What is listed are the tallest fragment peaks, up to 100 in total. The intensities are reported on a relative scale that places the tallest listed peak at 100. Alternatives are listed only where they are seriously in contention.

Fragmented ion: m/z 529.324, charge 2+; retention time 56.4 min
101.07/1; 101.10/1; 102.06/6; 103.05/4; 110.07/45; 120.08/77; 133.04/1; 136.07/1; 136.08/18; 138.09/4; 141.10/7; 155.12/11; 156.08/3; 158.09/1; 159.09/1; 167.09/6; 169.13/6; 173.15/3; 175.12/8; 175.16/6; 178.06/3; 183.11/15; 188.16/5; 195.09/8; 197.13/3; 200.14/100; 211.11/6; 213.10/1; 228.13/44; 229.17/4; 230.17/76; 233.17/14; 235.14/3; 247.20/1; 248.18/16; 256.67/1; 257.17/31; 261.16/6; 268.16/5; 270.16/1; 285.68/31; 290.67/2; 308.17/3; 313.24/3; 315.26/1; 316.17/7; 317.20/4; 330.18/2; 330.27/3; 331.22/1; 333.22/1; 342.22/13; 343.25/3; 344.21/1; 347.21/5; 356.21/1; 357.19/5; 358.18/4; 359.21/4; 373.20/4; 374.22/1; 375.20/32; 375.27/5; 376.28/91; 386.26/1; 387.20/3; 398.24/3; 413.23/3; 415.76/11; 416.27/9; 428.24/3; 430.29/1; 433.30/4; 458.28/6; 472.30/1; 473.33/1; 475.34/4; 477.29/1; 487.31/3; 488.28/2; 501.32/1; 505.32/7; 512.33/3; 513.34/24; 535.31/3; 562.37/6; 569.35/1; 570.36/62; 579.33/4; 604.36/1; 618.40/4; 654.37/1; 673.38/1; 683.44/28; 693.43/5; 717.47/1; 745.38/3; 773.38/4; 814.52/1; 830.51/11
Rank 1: NLFLGHK[+229.1629] - secure
Modified residues: a TMT 6/10/11-plex tag on K7; Matched intensity: 66%; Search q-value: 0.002; Measured neutral mass: 1056.633 Da; Order not shown by the fragments: none
Annotation:
m/z 110.07: imm H
m/z 120.08: imm F
m/z 167.09: internal-GH-28
m/z 195.09: internal-GH
m/z 200.14: a2
m/z 211.11: b2-17
m/z 228.13: b2
m/z 230.17: intact tag
m/z 233.17: internal-LF-28
m/z 261.16: internal-LF
m/z 308.17: internal-LGH
m/z 342.22: y4(2+)
m/z 357.19: b3-18
m/z 358.18: b3-17
m/z 375.20: b3
m/z 376.28: y1
m/z 415.76: y5(2+)
m/z 472.30: y6(2+)
m/z 488.28: b4
m/z 513.34: y2
m/z 570.36: y3
m/z 683.44: y4
m/z 830.51: y5

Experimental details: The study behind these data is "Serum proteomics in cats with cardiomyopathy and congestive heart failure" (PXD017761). Organism of origin: Felis catus. Conditions of this sample: material: serum. Digestion of the proteins employed trypsin. What were the spectra measured on? Q Exactive.